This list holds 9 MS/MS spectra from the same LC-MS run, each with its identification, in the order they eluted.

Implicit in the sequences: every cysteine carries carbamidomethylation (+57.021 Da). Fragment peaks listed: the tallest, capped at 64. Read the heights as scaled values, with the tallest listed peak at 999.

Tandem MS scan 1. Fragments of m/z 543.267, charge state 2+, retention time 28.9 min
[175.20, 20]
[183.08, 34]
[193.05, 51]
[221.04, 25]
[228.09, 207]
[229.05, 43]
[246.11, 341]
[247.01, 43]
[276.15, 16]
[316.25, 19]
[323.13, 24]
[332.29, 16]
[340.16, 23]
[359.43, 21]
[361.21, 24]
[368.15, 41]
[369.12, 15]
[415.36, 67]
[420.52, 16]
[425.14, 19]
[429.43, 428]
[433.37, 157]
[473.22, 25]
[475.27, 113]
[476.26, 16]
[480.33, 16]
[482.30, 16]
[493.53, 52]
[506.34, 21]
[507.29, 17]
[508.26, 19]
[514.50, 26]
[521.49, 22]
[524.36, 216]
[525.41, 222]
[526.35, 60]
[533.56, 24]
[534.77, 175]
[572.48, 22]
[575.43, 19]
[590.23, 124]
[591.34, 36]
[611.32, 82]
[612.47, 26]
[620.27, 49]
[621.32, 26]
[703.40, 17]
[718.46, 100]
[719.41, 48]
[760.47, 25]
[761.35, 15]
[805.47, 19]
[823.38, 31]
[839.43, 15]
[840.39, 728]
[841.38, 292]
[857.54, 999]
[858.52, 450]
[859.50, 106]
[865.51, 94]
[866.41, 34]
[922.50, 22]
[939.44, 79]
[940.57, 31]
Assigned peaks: [(246.11, "y2 +VK"), (361.21, "y3 +D"), (475.27, "y4 +N"), (590.23, "y5 +D"), (718.46, "y6 +K"), (865.51, "y7 +F"), (433.37, "y7++"), (221.04, "b2 +GY"), (368.15, "b3 +F"), (611.32, "b5 +KD"), (840.39, "b7 +ND"), (939.44, "b8 +V"), (823.38, "b7-NH3"), (922.50, "b8-NH3"), (193.05, "a2"), (340.16, "a3"), (476.26, "y4 13C"), (591.34, "y5 13C"), (612.47, "b5 13C"), (719.41, "y6 13C"), (841.38, "b7 13C"), (866.41, "y7 13C"), (940.57, "b8 13C")]
Best hit: GYFKDNDVK (99%)
Calculated mass: 1084.5189 Da
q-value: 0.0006
Species: Thermaerobacillus caldiproteolyticus

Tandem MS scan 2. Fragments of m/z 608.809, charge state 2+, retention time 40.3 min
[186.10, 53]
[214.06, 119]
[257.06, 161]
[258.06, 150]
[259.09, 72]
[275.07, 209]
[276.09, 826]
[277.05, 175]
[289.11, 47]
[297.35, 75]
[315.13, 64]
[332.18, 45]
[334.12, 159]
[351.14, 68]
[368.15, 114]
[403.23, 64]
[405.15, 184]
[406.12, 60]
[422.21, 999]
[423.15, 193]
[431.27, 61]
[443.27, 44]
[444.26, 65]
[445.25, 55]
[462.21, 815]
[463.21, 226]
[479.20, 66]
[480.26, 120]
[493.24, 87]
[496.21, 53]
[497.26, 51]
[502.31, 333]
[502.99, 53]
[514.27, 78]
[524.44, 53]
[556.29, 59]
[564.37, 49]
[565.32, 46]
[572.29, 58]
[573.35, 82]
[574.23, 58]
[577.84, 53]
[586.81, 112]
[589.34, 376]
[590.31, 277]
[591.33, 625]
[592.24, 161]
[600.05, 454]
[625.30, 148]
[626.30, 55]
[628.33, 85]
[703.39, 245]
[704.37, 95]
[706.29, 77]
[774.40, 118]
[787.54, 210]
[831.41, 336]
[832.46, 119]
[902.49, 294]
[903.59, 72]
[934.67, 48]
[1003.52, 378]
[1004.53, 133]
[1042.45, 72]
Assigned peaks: [(589.34, "y5"), (703.39, "y6 +N"), (774.40, "y7 +A"), (831.41, "y8 +G"), (902.49, "y9 +A"), (1003.52, "y10 +T"), (502.31, "y10++"), (214.06, "b2 +NV"), (315.13, "b3 +T"), (443.27, "b5 +AG"), (514.27, "b6 +A"), (628.33, "b7 +N"), (1042.45, "b11"), (572.29, "y5-NH3"), (493.24, "y10-H2O++"), (368.15, "b4-H2O"), (496.21, "b6-H2O"), (186.10, "a2"), (600.05, "precursor-H2O++"), (704.37, "y6 13C"), (832.46, "y8 13C"), (903.59, "y9 13C"), (1004.53, "y10 13C")]
Best hit: NVTAGANPM[+15.9949]GIR (99%)
Calculated mass: 1215.6030 Da
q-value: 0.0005
Species: Thermaerobacillus caldiproteolyticus

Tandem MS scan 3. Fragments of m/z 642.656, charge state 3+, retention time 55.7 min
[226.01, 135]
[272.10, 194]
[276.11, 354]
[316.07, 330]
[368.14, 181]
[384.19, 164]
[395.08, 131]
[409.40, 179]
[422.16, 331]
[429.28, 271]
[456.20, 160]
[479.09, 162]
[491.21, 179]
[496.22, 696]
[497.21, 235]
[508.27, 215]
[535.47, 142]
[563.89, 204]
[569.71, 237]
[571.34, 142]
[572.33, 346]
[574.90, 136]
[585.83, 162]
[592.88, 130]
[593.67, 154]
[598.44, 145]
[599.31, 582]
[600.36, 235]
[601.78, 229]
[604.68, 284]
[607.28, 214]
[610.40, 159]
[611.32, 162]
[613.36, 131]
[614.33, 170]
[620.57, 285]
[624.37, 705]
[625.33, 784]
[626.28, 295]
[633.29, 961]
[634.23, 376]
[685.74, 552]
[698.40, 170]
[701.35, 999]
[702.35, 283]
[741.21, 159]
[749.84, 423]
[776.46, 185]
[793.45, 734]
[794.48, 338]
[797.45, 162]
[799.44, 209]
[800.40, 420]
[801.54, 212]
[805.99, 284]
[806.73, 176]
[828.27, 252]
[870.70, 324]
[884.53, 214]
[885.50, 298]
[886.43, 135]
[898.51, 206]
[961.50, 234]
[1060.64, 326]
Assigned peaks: [(272.10, "y2 +PR"), (572.33, "y4 +YH"), (701.35, "y5 +E"), (800.40, "y6 +V"), (571.34, "y9++ +VNQ"), (685.74, "y11++ +PM"), (749.84, "y12++ +K"), (805.99, "y13++ +I"), (870.70, "y14++ +E"), (316.07, "b3 +DAE"), (429.28, "b4 +I"), (884.53, "b8"), (563.89, "b10++ +NQ"), (613.36, "b11++ +V"), (702.35, "y5 13C"), (801.54, "y6 13C")]
Best hit: DAEIKPMVNQVEYHPR (99%)
Calculated mass: 1924.9465 Da
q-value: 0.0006
Species: Thermaerobacillus caldiproteolyticus

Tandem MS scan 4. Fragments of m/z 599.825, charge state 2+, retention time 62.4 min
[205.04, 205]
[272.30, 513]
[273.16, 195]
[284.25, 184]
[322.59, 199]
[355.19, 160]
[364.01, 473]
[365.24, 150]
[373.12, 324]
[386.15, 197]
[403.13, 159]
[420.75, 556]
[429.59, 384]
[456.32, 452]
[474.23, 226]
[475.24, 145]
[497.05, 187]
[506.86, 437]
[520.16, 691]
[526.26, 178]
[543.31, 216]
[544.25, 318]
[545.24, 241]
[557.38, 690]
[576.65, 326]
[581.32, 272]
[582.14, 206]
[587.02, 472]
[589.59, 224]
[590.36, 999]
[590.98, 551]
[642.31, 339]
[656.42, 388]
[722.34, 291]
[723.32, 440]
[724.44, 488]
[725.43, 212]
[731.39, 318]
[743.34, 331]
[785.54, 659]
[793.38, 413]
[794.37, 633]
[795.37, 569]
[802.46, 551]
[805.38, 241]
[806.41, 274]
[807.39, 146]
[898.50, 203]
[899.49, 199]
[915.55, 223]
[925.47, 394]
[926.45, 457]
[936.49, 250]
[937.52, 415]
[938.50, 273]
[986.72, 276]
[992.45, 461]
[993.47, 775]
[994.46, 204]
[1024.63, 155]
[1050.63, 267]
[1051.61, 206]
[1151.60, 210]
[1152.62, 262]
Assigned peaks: [(456.32, "y4"), (557.38, "y5 +T"), (656.42, "y6 +V"), (785.54, "y7 +E"), (898.50, "y8 +I"), (506.86, "y9++ +N"), (543.31, "b5"), (642.31, "b6 +V"), (743.34, "b7 +T"), (1024.63, "b10 +PAL"), (284.25, "b3-NH3"), (526.26, "b5-NH3"), (386.15, "a4"), (590.98, "precursor-H2O++")]
Best hit: GENIEVTPALR (99%)
Calculated mass: 1197.6354 Da
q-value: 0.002
Species: Thermaerobacillus caldiproteolyticus

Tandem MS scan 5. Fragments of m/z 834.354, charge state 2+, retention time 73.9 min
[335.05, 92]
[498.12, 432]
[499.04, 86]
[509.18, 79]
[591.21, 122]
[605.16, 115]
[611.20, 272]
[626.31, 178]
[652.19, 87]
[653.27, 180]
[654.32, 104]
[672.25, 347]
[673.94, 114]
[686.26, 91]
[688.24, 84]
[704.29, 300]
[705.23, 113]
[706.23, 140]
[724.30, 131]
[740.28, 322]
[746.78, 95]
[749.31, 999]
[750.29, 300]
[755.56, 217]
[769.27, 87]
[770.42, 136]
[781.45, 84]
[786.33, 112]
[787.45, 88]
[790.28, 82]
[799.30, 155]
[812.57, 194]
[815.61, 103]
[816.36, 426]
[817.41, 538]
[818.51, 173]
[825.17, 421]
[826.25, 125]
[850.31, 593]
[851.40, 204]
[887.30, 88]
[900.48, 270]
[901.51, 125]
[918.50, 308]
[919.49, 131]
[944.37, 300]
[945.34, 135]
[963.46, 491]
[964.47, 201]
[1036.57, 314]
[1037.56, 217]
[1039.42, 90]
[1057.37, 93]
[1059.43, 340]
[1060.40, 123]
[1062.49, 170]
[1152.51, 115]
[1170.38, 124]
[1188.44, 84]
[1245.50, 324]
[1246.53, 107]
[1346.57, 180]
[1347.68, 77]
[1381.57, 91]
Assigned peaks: [(335.05, "y2 +CR"), (498.12, "y3 +Y"), (611.20, "y4 +I"), (740.28, "y5 +E"), (887.30, "y6 +F"), (944.37, "y7 +G"), (1059.43, "y8 +D"), (1188.44, "y9 +E"), (1245.50, "y10 +G"), (1346.57, "y11 +T"), (673.94, "y11++"), (755.56, "y12++ +Y"), (724.30, "b7"), (1057.37, "b10 +GFE"), (1170.38, "b11 +I"), (591.21, "b6-H2O"), (706.23, "b7-H2O"), (1039.42, "b10-H2O"), (1152.51, "b11-H2O"), (825.17, "precursor-H2O++"), (499.04, "y3 13C"), (945.34, "y7 13C"), (1060.40, "y8 13C"), (1246.53, "y10 13C"), (1347.68, "y11 13C")]
Best hit: TGYTGEDGFEIYCR (99%)
Calculated mass: 1666.6933 Da
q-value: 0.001
Species: Thermaerobacillus caldiproteolyticus

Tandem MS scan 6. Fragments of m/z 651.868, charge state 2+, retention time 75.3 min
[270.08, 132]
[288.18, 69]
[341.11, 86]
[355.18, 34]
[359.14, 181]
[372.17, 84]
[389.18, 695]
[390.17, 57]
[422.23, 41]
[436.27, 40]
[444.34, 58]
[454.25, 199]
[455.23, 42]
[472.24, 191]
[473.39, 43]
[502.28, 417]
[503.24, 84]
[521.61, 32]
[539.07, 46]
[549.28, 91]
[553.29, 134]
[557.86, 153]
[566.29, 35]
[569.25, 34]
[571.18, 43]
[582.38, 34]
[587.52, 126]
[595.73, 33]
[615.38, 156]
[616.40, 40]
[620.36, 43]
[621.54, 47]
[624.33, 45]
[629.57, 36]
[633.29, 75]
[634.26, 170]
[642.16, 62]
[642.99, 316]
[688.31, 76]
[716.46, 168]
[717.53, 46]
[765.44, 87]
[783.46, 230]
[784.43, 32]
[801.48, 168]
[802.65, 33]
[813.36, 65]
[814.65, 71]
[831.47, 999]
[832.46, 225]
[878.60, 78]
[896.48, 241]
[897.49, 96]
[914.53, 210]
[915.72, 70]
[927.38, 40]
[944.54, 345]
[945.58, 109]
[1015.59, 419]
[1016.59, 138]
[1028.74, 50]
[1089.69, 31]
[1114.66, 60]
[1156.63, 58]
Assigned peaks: [(389.18, "y3 +NQK"), (502.28, "y4 +I"), (615.38, "y5 +I"), (716.46, "y6 +T"), (831.47, "y7 +D"), (944.54, "y8 +I"), (1015.59, "y9 +A"), (1114.66, "y10 +V"), (557.86, "y10++"), (288.18, "b3 +TSV"), (359.14, "b4 +A"), (472.24, "b5 +I"), (688.31, "b7 +DT"), (801.48, "b8 +I"), (914.53, "b9 +I"), (1156.63, "b11 +NQ"), (372.17, "y3-NH3"), (813.36, "y7-H2O"), (270.08, "b3-H2O"), (341.11, "b4-H2O"), (454.25, "b5-H2O"), (569.25, "b6-H2O"), (783.46, "b8-H2O"), (896.48, "b9-H2O"), (444.34, "a5"), (642.99, "precursor-H2O++"), (390.17, "y3 13C"), (473.39, "b5 13C"), (503.24, "y4 13C"), (616.40, "y5 13C"), (717.53, "y6 13C"), (784.43, "b8-H2O 13C"), (802.65, "b8 13C"), (832.46, "y7 13C"), (897.49, "b9-H2O 13C"), (915.72, "b9 13C"), (945.58, "y8 13C"), (1016.59, "y9 13C")]
Best hit: TSVAIDTIINQK (99%)
Calculated mass: 1301.7191 Da
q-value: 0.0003
Species: Thermaerobacillus caldiproteolyticus

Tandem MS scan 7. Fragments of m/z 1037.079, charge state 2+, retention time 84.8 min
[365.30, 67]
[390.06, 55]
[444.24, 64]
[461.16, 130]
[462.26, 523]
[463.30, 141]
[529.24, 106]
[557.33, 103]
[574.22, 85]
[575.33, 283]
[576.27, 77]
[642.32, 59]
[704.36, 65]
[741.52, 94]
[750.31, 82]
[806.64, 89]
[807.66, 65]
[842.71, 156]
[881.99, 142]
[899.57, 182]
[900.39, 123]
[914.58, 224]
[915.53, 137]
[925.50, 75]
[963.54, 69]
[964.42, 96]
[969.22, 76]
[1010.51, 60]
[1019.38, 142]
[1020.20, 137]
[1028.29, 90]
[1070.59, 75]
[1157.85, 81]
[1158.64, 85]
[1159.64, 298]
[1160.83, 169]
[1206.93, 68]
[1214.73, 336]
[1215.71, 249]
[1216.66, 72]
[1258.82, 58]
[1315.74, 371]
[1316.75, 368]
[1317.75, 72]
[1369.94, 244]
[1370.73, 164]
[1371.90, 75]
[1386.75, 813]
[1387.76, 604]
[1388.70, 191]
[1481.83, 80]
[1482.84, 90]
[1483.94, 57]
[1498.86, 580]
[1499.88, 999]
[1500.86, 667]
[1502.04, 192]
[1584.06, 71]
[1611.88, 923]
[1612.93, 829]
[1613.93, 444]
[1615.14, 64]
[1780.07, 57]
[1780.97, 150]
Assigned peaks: [(365.30, "y3 +AFK"), (462.26, "y4 +P"), (575.33, "y5 +L"), (704.36, "y6 +E"), (914.58, "y8 +PI"), (1070.59, "y9 +R"), (1157.85, "y10 +S"), (1214.73, "y11 +G"), (1315.74, "y12 +T"), (1386.75, "y13 +A"), (1499.88, "y14 +I"), (1612.93, "y15 +I"), (842.71, "y16++ +A"), (963.54, "y18++ +QN"), (390.06, "b3 +FQN"), (461.16, "b4 +A"), (574.22, "b5 +I"), (1159.64, "b11"), (1498.86, "b14 +PIE"), (1611.88, "b15 +L"), (806.64, "b15++"), (1482.84, "y14-NH3"), (1780.97, "y17-NH3"), (557.33, "b5-NH3 or y5-H2O"), (750.31, "y14++ or b14++"), (899.57, "y17++ or b9-NH3"), (1028.29, "precursor-H2O++"), (463.30, "y4 13C"), (576.27, "y5 13C"), (915.53, "y8 13C"), (1160.83, "b11 13C"), (1215.71, "y11 13C"), (1316.75, "y12 13C"), (1387.76, "y13 13C"), (1483.94, "y14-NH3 13C"), (1500.86, "y14 13C"), (1613.93, "y15 13C")]
Best hit: FQNAIIATGSRPIELPAFK (99%)
Calculated mass: 2072.1419 Da
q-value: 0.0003
Species: Thermaerobacillus caldiproteolyticus

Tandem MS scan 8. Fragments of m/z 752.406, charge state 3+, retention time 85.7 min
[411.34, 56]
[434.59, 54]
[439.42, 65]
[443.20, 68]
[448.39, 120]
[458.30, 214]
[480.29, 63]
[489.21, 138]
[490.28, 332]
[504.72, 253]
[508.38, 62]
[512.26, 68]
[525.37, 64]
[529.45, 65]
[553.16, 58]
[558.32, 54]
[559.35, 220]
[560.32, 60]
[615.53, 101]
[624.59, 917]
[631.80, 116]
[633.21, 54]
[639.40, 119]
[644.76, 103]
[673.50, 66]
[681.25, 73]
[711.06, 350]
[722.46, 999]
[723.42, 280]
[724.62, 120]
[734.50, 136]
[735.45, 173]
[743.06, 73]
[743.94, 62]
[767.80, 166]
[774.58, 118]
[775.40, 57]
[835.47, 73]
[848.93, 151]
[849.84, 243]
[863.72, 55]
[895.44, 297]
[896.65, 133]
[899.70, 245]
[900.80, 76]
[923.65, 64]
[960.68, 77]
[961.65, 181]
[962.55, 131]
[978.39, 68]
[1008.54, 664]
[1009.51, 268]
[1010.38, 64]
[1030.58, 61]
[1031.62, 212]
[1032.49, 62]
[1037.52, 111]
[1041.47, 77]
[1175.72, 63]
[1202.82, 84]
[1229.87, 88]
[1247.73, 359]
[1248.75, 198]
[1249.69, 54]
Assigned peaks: [(458.30, "y4"), (559.35, "y5 +T"), (722.46, "y6 +Y"), (835.47, "y7 +I"), (1037.52, "y9 +DS"), (1247.73, "y11 +PI"), (624.59, "y11++"), (895.44, "b8"), (448.39, "b8++"), (1008.54, "b9 +I"), (504.72, "b9++"), (711.06, "b13++"), (767.80, "b14++ +I"), (848.93, "b15++ +Y"), (899.70, "b16++ +T"), (615.53, "y11-H2O++"), (512.26, "b4-NH3"), (560.32, "y5 13C"), (723.42, "y6 13C"), (1009.51, "b9 13C"), (1248.75, "y11 13C")]
Best hit: REDQPIGVIPIDSIYTPVSR (99%)
Calculated mass: 2254.1957 Da
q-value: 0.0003
Species: Thermaerobacillus caldiproteolyticus

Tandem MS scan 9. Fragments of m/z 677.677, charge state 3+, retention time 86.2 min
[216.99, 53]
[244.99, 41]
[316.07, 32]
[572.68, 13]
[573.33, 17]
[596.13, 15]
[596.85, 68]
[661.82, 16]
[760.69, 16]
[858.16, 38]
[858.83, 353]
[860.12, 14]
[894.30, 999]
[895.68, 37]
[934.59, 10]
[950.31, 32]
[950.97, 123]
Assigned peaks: [(858.83, "y15++"), (894.30, "y16++ +A"), (950.97, "y17++ +I"), (244.99, "b2 +MI"), (316.07, "b3 +A"), (216.99, "a2")]
Best hit: MIAPVLEEVDQEMGDKVK (90%)
Calculated mass: 2030.0064 Da
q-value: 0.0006
Species: Thermaerobacillus caldiproteolyticus

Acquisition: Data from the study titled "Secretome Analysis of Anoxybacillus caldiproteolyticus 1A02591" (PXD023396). Source organism: Thermaerobacillus caldiproteolyticus. Culture supernatant after 12 h at 55°C in casein medium; proteins precipitated with TCA/acetone, denatured in guanidine-HCl, reduced, alkylated, trypsin digested, ZipTip C18 desalted; LC-MS/MS on LTQ Orbitrap Elite. Peptides were produced with trypsin as the protease. Instrument: LTQ Orbitrap Elite (fragmentation by CID). Expect fragment mass errors of up to 0.5 m/z.